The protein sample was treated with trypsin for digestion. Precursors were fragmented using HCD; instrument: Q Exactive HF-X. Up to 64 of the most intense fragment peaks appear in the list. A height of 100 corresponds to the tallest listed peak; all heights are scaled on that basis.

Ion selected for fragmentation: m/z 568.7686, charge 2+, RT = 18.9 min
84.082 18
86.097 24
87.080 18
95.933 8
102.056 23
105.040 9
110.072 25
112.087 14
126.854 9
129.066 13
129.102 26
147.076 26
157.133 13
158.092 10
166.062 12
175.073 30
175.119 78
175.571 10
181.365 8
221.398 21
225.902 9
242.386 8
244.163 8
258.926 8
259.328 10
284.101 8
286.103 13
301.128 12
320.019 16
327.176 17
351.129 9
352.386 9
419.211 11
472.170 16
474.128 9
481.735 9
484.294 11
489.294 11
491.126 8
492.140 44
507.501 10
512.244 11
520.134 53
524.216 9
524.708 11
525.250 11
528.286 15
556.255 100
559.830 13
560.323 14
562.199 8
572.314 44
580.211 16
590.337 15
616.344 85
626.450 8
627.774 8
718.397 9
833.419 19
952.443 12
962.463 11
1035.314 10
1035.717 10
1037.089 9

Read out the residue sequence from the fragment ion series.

The precursor m/z of 568.7686 at charge 2+ translates to a neutral mass of 1135.523 Da.

y-ion series, C-terminus onward, starting at 19.018 (water plus a proton):
y1 175.119: +156.101 = R
y3 489.294: +314.175 = maybe K + W; order not shown
y4 590.337: +101.043 = T
y5 718.397: +128.060 = Q
y6 833.419: +115.022 = D
y7 962.463: +129.044 = E
Taking the last y ion from MH+ leaves 174.07 = tentatively S + S

Putting the steps together: [gap 174.07]EDQT[gap 314.175]R. This is not a full sequence.

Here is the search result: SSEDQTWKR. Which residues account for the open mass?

174.07 = SS (calculated 174.064)
314.175 = WK (calculated 314.174)
Total: 1135.526 Da calculated, 1135.523 Da from the precursor.

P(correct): 0.99
Peak labels: immonium K-NH3 = 84.08, immonium E = 102.06, immonium R-NH3 = 112.09, a2 = 147.08, y1-NH3 = 158.09, b2 = 175.07, y1 = 175.12, b3-H2O = 286.10, y7^2+ = 481.74, y3 = 489.29, y8^2+ = 525.25, y4 = 590.34, y5 = 718.40, y6 = 833.42, y7 = 962.46